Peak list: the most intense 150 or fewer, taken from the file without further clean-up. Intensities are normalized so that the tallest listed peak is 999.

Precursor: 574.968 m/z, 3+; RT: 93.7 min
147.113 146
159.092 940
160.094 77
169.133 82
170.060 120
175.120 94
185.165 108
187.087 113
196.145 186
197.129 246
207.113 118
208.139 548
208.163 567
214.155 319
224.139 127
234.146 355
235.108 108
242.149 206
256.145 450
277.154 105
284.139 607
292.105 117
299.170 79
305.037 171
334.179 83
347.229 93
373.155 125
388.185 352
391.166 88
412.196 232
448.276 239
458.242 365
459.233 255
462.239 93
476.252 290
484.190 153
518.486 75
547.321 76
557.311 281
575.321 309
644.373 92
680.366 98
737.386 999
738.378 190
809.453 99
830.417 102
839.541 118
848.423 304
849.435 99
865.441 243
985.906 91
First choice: QIYAVPWQGTMTLSK - 99%
PTMs: none
Elemental formula: C79H123N19O22S
Bond coverage: 9 of 14
Observed mass: 1721.882 Da
Matched peaks: y7 (737.386), immonium W (159.092), int. PW (284.139), int. PW-CO (256.145), b4-H2O (458.242), y2 (234.146), b3-NH3 (388.185), a2 (214.155), y8-NH3 (848.423), b4 (476.252), b5-H2O (557.311), int. VP (197.129), y8 (865.441), y4 (448.276), int. PWQ (412.196), b2 (242.149), y1 (147.113), b2-H2O (224.139), int. YA-CO (207.113), int. YA (235.108), int. IY (277.154), y6 (680.366), y3 (347.229), int. GTMT (391.166), int. YAV (334.179), int. VP-CO (169.133), immonium W isotope (160.094)

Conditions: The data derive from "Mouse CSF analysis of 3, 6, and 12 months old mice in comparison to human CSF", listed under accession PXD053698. Species listed for the study: Homo sapiens and Mus musculus. The study develops an improved cisterna magna sampling method that yields larger volumes of blood-free cerebrospinal fluid from individual mice. Mouse CSF from wild-type mice at 3, 6 and 12 months, including repeated sampling of the same mice, was profiled by label-free proteomics and compared with human CSF from subjects without neurological disease. Sample details: clinical group: no history of neurological disease; material: cerebrospinal fluid. Protease for the digest: trypsin. Acquisition details: instrument Q Exactive, fragmentation HCD.